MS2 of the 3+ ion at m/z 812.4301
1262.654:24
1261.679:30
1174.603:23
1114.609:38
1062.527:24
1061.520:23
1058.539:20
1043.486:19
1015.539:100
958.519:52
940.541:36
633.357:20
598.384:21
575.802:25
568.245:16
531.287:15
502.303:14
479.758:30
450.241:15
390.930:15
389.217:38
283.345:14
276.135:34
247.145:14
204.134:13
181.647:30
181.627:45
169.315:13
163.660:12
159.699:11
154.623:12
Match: FQILSQDTQIFVGPDIQSTIGK
Assignment confidence: 0.90
Matched intensity: 57%
Bond coverage: 10 of 21
Source protein: Intermembrane lipid transfer protein VPS13 (VPS13, Q07878)
Observed mass: 2434.268 Da
Residues whose order the peaks leave open: F1-Q2, S5-Q9, P14-I16, Q17-I20, G21-K22
Matched peaks:
1015.539  y10
958.519  y9
1114.609  y11
389.217  b3
276.135  b2
479.758  y9(2+)
1261.679  y12
1062.527  b9 13C
1061.520  b9
1174.603  b10
633.357  y6
247.145  internal FV
502.303  b4
204.134  y2

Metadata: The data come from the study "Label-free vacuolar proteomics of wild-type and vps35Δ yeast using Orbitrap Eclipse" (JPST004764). Sampled organism(s): Saccharomyces cerevisiae. Sample details: strain: BY4741; material: isolated vacuoles; genotype: wild type; time: stationary phase. Enzyme: trypsin. Instrument: Orbitrap Eclipse; fragmentation: HCD.